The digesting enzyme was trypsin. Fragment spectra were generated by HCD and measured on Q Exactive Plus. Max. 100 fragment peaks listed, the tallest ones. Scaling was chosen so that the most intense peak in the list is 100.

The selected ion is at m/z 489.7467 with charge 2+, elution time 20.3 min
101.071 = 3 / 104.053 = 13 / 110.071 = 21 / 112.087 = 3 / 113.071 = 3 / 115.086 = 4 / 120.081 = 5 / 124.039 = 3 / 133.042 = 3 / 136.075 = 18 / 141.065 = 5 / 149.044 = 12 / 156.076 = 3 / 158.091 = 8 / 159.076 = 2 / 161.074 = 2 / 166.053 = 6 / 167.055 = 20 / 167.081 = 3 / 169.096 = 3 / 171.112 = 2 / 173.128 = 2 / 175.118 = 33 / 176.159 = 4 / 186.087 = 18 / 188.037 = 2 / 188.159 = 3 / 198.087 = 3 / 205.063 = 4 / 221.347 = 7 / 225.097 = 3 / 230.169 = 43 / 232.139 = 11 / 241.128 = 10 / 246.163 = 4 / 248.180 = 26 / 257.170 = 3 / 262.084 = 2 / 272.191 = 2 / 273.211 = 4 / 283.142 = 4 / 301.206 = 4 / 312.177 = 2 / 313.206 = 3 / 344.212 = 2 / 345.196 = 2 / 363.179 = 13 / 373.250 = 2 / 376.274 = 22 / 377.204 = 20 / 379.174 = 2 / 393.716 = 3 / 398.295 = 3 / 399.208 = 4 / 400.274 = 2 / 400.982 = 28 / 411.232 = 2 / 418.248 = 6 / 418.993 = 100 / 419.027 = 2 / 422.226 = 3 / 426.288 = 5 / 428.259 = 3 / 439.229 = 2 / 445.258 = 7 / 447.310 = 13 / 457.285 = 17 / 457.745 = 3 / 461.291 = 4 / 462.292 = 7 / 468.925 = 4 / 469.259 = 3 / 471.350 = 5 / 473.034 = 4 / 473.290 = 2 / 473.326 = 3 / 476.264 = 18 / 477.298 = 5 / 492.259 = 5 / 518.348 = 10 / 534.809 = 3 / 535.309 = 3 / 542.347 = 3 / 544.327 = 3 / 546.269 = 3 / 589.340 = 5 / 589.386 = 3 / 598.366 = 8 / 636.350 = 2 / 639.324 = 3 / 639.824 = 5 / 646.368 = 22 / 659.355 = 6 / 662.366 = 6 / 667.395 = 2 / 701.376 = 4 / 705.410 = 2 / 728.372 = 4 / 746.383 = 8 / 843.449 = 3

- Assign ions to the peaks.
  y1 = 175.118 | y2 = 232.139 | y3 = 363.179 | y4 = 476.264 | y6 = 646.368 | b3 = 186.087 | y9-64 = 843.449 | b6-64 = 439.229 | a2 = 101.071 | a3 = 158.091 | p-64^2+ = 457.745 | M immonium = 104.053 | R-17 immonium = 112.087

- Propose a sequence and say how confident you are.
  AGGM[Oxidation]GLIMGR
Confidence in the match: 0.99

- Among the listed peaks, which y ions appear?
  y1, y2, y3, y4 and y6.

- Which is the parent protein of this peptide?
  fructose-bisphosphate aldolase (E8L03_18205, A0ABX6NJE4), residues 312 to 321 (other genes whose proteins hold it: 1).

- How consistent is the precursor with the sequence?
  Error +0.2 ppm vs. calculated m/z 489.7466.